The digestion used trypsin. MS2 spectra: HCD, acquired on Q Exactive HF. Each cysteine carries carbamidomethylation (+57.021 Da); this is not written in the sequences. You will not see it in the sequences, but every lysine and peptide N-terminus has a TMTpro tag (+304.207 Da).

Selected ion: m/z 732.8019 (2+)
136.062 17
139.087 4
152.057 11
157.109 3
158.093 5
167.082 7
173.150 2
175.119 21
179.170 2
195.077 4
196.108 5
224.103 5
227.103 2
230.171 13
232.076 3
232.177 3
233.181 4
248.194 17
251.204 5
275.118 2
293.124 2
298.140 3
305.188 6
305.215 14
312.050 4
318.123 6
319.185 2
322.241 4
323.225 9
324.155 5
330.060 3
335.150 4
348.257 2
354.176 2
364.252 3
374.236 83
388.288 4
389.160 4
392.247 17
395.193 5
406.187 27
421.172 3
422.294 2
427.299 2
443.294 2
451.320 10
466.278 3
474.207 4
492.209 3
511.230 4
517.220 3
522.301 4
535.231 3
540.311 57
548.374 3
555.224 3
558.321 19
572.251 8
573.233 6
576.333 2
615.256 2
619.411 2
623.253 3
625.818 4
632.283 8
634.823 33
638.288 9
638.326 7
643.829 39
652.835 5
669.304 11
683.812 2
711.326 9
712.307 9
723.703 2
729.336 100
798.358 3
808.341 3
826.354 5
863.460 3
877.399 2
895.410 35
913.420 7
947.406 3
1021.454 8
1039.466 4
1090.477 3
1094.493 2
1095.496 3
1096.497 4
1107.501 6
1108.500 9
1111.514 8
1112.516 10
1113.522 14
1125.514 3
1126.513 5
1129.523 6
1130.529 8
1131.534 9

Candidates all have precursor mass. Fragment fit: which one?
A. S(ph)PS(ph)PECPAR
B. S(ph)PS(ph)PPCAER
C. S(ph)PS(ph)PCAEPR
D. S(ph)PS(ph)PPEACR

D (S(ph)PS(ph)PPEACR). b and y ions matched in the spectrum: 3 for A, 4 for B, 3 for C and 6 for D.

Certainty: near certain
Peak assignments: 157.11 = y1-H2O, 158.09 = y1-NH3, 175.12 = y1, 298.14 = internal-PEA, 305.22 = tag ion, 318.12 = y2-NH3, 324.16 = internal-PPE, 335.15 = y2, 389.16 = y3-NH3, 395.19 = internal-PPEA, 406.19 = y3, 517.22 = y4-H2O, 535.23 = y4, 555.22 = internal-PPEAC, 615.26 = y5-NH3, 632.28 = y5, 638.29 = b3-H3PO4, 683.81 = precursor-H3PO4(2+), 711.33 = y6-H2O, 712.31 = y6-NH3, 729.34 = y6, 798.36 = y7-H3PO4, 895.41 = y8-H3PO4